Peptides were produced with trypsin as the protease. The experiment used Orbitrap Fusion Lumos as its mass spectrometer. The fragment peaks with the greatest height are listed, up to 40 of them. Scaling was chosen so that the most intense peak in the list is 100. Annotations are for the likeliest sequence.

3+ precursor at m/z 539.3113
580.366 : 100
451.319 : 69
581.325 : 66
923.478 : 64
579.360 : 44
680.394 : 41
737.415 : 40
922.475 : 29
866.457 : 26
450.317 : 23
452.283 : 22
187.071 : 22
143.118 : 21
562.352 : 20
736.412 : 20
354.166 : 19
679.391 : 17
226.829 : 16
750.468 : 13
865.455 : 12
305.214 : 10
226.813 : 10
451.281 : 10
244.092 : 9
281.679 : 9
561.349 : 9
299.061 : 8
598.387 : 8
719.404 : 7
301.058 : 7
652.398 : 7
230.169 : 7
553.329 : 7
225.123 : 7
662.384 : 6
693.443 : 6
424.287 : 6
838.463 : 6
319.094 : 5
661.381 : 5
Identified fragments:
  451.32 y1 +K[TMTpro]
  580.37 y2 +E
  693.44 y3 +I
  750.47 y4 +G
  452.28 b1 +[TMTpro]-F
  581.33 b2 +E
  680.39 b3 +V
  737.42 b4 +G
  866.46 b5 +E
  923.48 b6 +G
  562.35 y2-H2O
  281.68 y2-H2O++
  662.38 b3-H2O
  719.40 b4-H2O
  424.29 a1
  553.33 a2
  652.40 a3
  838.46 a5
  187.07 internal-GE
  244.09 internal-GEG
  305.21 intact tag
Possible peptides:
1. [TMTpro]-FEVGEGIEK[TMTpro], 99%
Modified residues: a TMTpro tag on the N-terminus and a TMTpro tag on K9 | Molecular formula: C61[13C]14H120N12[15N]4O22 | Explained intensity: 67% | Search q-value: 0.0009 | Observed mass: 1614.912 Da